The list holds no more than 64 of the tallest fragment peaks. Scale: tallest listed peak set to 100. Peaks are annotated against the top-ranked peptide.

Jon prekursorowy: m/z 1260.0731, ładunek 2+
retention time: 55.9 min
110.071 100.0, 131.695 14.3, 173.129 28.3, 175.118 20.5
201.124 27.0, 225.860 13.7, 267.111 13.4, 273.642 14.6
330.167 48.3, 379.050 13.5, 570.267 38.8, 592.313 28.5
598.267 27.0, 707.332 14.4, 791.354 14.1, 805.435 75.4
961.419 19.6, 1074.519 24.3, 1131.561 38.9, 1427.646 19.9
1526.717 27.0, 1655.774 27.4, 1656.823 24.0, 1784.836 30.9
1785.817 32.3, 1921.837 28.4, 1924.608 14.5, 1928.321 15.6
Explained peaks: 175.118 is y1 +R; 592.313 is y5; 805.435 is y7 +NV; 1074.519 is y10 +PGD; 1131.561 is y11 +G; 1427.646 is y14 +D[Dehydrated]QA; 1526.717 is y15 +V; 1655.774 is y16 +E; 1784.836 is y17 +E; 201.124 is b2 +TV; 330.167 is b3 +E; 598.267 is b5 +MH; 791.354 is b15-H2O^2+; 173.129 is a2; 570.267 is a5; 267.111 is int(HE); 110.071 is imm(H)
Leading candidate: TVEMHHEEVD[Dehydrated]QAGPGDNVGFNVR
Probability: 85%
Lower-ranked matches: nothing close
Modifications: dehydration on D10
Calculated mass: 2518.1295 Da
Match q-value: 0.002
Neutral mass: 2518.132 Da
Order not shown by the fragments: T1-V2, M4-H5, D10-A12, P14-D16, N17-V18, G19-V22

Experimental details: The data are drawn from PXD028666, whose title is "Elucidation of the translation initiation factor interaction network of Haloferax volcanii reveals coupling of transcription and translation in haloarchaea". Organism of origin: Haloferax volcanii. Conditions of this sample: material: cytoplasmic extract, nickel affinity eluate; extract: His6-tag co-affinity isolation, tryptic digest. Proteins were proteolysed with trypsin. Spectra were recorded on LTQ Orbitrap Velos using HCD fragmentation.